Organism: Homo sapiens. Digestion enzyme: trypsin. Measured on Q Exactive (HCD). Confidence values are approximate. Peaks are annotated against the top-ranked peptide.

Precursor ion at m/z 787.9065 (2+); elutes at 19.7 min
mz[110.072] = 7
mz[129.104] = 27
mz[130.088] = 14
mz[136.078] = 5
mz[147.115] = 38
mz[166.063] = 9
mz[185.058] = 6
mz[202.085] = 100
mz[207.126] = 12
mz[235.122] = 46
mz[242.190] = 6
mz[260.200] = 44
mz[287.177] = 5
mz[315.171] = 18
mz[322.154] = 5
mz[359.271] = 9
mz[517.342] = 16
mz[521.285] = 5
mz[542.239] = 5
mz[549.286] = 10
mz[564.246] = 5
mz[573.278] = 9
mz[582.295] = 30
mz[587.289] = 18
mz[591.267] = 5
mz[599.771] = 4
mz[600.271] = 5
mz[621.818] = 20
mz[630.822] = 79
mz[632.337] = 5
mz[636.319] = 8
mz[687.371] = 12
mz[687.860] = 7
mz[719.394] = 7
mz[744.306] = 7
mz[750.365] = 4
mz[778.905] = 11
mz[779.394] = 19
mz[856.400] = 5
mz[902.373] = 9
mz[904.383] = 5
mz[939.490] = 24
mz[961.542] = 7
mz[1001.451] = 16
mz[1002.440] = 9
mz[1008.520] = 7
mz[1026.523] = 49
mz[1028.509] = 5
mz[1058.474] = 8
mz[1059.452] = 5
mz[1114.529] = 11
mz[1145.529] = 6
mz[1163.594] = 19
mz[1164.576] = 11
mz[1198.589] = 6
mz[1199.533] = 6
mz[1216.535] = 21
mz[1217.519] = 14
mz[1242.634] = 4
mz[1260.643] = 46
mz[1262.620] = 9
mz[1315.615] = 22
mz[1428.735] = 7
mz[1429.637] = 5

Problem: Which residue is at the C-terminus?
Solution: Lysine, i.e. K.

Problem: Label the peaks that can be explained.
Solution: {"immonium H": 110.072, "y1-H2O": 129.104, "y1-NH3": 130.088, "immonium Y": 136.078, "y1": 147.115, "b2-NH3": 185.058, "b2": 202.085, "PH-CO internal": 207.126, "PH internal": 235.122, "y2-H2O": 242.190, "y2": 260.200, "a3": 287.177, "b3": 315.171, "PHS internal": 322.154, "y3": 359.271, "y5": 517.342, "PHSGY internal": 542.239, "b5": 549.286, "b11-H2O(2+)": 564.246, "y11(2+)": 582.295, "b12-H2O(2+)": 599.771, "b12-H2O(2+) 13C": 600.271, "y12-H2O(2+)": 621.818, "y12(2+)": 630.822, "b6": 636.319, "y13(2+)": 687.371, "y7": 719.394, "parent-H2O(2+)": 778.905, "parent-NH3(2+)": 779.394, "b8": 856.400, "y9": 939.490, "y10-H2O": 1008.520, "y10": 1026.523, "b10": 1058.474, "y11": 1163.594, "b12": 1216.535, "y12-H2O": 1242.634, "y12": 1260.643, "b13": 1315.615}

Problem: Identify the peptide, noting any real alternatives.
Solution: SNLPHSGYSDSAVLK [99%]